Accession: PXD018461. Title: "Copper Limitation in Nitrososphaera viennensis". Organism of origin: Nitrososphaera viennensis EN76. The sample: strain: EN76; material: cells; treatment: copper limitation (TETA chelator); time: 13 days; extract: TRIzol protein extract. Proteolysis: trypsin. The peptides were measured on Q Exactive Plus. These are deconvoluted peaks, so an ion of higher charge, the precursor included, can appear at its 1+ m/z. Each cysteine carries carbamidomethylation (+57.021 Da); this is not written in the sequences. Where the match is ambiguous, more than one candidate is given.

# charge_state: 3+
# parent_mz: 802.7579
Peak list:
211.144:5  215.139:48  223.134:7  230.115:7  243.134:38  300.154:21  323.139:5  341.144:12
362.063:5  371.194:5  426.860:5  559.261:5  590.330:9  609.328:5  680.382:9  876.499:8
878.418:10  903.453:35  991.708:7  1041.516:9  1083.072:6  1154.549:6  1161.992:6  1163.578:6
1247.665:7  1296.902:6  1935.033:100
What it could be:
1. IEGATPLEVTLKNHPTDASLGSR	strong, 90%
Modifications: none | Theoretical neutral mass: 2405.2551 Da | Mass error: -1.3 ppm | Matched intensity: 70% | Backbone bonds with an ion: 7 of 22 | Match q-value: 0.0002 | Source protein: Glutamate--tRNA ligase (gltX, A0A060HN78) | Position in protein: 452-474 | Protein's organism: Nitrososphaera viennensis | Observed mass: 2405.252 Da | Order taken from the database: I1-E2, P6-K12, N13-H14, P15-D17, A18-R23
Fragment assignments: 211.14 internal PL | 215.14 a2 | 230.12 internal GAT | 243.13 b2 | 300.15 b3 | 371.19 b4 | 590.33 y6 | 903.45 y9 | 1154.55 y11 | 1935.03 y18